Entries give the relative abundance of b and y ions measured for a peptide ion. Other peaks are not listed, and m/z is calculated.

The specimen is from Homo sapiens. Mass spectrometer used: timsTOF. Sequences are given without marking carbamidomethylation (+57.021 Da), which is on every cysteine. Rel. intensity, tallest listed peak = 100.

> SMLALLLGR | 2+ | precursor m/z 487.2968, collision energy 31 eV
219.080	13	b2
232.140	12	y2
332.164	7	b3
345.224	16	y3
403.201	23	b4
458.309	24	y4
516.285	11	b5
571.393	54	y5
642.430	100	y6
755.514	77	y7
886.554	7	y8

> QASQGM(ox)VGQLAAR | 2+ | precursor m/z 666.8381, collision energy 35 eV
317.193	77	y3
430.277	100	y4
558.336	44	y5
615.357	56	y6
619.250	20	b6
714.426	44	y7
861.461	18	y8
918.483	52	y9
1046.541	21	y10
1133.573	21	y11
1204.610	34	y12

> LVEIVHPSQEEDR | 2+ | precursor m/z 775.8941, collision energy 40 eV
342.202	70	b3
419.188	25	y3
455.286	56	b4
554.355	37	b5
691.414	66	b6
763.322	42	y6
860.374	100	y7
997.433	63	y8
1209.586	38	y10
1338.628	73	y11
1376.669	40	b12

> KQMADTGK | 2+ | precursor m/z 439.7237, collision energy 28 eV
305.182	38	y3
420.209	38	y4
622.286	32	y6
732.334	100	b7
750.345	36	y7

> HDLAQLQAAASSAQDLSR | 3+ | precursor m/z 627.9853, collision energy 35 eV
339.682	29	b6++
366.177	33	b3
403.711	52	b7++
432.215	58	y8++
437.214	25	b4
490.262	30	y4
565.273	47	b5
618.321	29	y5
678.357	6	b6
689.358	32	y6
776.390	20	y7
806.416	29	b7
863.422	100	y8
877.453	48	b8
934.459	30	y9
948.490	52	b9
1005.496	34	y10
1076.533	14	y11

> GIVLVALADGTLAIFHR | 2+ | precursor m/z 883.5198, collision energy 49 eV
270.181	100	b3
312.178	80	y2
383.265	63	b4
459.246	62	y3
482.334	95	b5
756.452	28	y6
857.499	62	y7
914.521	34	y8
1029.548	39	y9
1100.585	35	y10
1213.669	60	y11
1284.706	41	y12

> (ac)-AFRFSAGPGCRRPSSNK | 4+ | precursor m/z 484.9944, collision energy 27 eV
435.220	59	y4
547.248	18	b10++
651.325	100	b5
760.873	42	y14++
838.924	55	y15++

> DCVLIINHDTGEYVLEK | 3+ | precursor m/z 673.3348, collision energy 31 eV
276.065	62	b2
375.133	71	b3
389.239	51	y3
591.285	43	b10++
709.352	70	y12++
714.385	67	b6
765.894	55	y13++
780.414	66	y6
822.436	100	y14++
871.970	84	y15++
936.446	32	b16++
1053.510	12	y9
1530.689	45	b13

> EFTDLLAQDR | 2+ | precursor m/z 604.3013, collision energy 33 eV
290.146	59	y2
418.204	60	y3
489.242	44	y4
493.193	77	b4
602.326	100	y5
606.277	68	b5
715.410	46	y6
830.437	63	y7
931.484	6	y8

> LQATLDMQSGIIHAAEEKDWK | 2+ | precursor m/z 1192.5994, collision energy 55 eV
333.192	62	y2
448.219	100	y3
642.346	57	b6
905.436	81	y7
976.473	82	y8
1113.532	13	y9

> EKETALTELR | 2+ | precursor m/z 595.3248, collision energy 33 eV
258.145	38	b2
288.203	31	y2
387.187	39	b3
417.246	82	y3
488.235	49	b4
518.293	60	y4
559.272	32	b5
631.377	37	y5
672.356	31	b6
702.414	100	y6
803.462	64	y7
932.505	51	y8

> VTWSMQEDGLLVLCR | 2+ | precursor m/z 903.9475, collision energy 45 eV
335.150	63	y2
448.234	68	y3
547.302	59	y4
660.386	64	y5
773.470	54	y6
830.492	100	y7
862.376	25	b7
945.519	43	y8
1074.561	41	y9
1147.509	53	b10
1202.620	36	y10
1420.692	33	y12

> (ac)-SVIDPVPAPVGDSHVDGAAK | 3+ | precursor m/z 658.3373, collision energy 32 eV
229.118	100	b2
346.208	49	y4
710.365	53	y15++
816.405	60	y17++
872.947	60	y18++
899.422	38	y9
956.443	69	y10

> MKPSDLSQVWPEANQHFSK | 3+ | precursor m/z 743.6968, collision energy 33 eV
518.272	39	y4
586.792	100	b10++
622.296	66	y10++
759.371	53	b7
960.453	62	y8
985.474	39	y17++
986.498	64	b9
1057.506	55	y9
1172.577	73	b10
1243.585	42	y10